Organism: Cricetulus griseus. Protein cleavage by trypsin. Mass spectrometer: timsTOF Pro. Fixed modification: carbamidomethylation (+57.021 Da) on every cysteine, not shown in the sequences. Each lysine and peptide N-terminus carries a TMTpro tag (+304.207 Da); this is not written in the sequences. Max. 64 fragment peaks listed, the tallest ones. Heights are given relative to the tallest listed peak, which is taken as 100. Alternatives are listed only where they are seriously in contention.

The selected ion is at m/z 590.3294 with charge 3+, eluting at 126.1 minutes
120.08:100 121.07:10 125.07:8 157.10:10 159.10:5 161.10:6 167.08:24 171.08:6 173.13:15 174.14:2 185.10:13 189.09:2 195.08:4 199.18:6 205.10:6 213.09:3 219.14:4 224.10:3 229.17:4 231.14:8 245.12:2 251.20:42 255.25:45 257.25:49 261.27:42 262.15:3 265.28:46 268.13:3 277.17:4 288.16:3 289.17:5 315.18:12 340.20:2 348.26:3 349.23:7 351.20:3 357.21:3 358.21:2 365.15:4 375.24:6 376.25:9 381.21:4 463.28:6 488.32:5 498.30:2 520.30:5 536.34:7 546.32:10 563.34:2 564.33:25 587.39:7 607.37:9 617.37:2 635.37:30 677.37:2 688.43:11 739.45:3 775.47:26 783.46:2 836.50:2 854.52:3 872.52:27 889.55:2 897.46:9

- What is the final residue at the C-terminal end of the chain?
  Arginine, R.

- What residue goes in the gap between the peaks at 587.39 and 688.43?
  It works out to 101.04, which fits threonine (T) (residue mass 101.05).

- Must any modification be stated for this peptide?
  None to report.

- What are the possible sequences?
  ASTAFDPSTVLLSR
Confidence in the match: 99%

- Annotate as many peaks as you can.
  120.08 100 imm(F)
121.07 10 ?
125.07 8 ?
157.10 10 ?
159.10 5 ?
161.10 6 ?
167.08 24 ?
171.08 6 ?
173.13 15 ?
174.14 2 ?
185.10 13 ?
189.09 2 ?
195.08 4 ?
199.18 6 ?
205.10 6 ?
213.09 3 ?
219.14 4 ?
224.10 3 ?
229.17 4 ?
231.14 8 ?
245.12 2 y(2)-NH3
251.20 42 ?
255.25 45 ?
257.25 49 ?
261.27 42 ?
262.15 3 y(2)
265.28 46 ?
268.13 3 ?
277.17 4 ?
288.16 3 ?
289.17 5 ?
315.18 12 ?
340.20 2 ?
348.26 3 a(1)
349.23 7 ?
351.20 3 ?
357.21 3 ?
358.21 2 y(3)-NH3
365.15 4 ?
375.24 6 y(3)
376.25 9 b(1)
381.21 4 ?
463.28 6 b(2)
488.32 5 y(4)
498.30 2 ?
520.30 5 ?
536.34 7 a(3)
546.32 10 b(3)-H2O
563.34 2 ?
564.33 25 b(3)
587.39 7 y(5)
607.37 9 a(4)
617.37 2 ?
635.37 30 b(4)
677.37 2 ?
688.43 11 y(6)
739.45 3 ?
775.47 26 y(7)
783.46 2 ?
836.50 2 ?
854.52 3 y(8)-H2O
872.52 27 y(8)
889.55 2 ?
897.46 9 b(6)

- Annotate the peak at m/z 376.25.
  The signal at m/z 376.25 is annotated b(1): the first residue (A), charge 1+.